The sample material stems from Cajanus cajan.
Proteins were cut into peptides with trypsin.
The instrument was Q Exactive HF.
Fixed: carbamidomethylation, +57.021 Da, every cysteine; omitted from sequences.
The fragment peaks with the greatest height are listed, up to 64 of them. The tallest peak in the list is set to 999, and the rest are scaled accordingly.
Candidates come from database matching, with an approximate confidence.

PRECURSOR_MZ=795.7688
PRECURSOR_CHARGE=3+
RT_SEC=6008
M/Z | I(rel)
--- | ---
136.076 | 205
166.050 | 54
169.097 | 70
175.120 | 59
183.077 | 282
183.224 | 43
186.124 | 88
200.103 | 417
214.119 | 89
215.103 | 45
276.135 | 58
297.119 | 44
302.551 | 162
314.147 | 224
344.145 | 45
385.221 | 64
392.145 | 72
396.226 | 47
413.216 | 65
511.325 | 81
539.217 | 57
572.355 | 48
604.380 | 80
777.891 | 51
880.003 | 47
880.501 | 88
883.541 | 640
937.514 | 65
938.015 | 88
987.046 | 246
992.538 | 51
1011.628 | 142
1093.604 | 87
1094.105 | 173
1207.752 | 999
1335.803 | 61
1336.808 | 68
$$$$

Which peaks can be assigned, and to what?
175.120 y1 +R, 572.355 y5, 883.541 y8 +PTL, 1011.628 y9 +K, 1207.752 y11 +PV, 604.380 y11²⁺, 1335.803 y12 +Q, 880.003 y15²⁺ +EFF, 937.514 y16²⁺ +D, 987.046 y17²⁺ +V, 1093.604 y19²⁺ +NV, 200.103 b2 +AQ, 314.147 b3 +N, 413.216 b4 +V, 183.077 b2-NH3, 297.119 b3-NH3, 385.221 a4, 186.124 internal NV-CO, 214.119 internal NV, 215.103 internal VD, 276.135 internal FQ, 344.145 internal VDE, 392.145 internal DEF, 539.217 internal DEFF, 880.501 y15²⁺ M+1, 938.015 y16²⁺ M+1, 1094.105 y19²⁺ M+1, 1336.808 y12 M+1

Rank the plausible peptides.
- AQNVVDEFFQPVKPTLGQIVR, probability 99%

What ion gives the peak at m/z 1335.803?
The peak at m/z 1335.803 is the ion y12, which here means the last 12 residues (QPVKPTLGQIVR), charge 1+.

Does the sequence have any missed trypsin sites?
None present.

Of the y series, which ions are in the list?
y1, y5, y8, y9, y11, y12, y15, y16, y17 and y19.

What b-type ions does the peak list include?
b2, b3 and b4.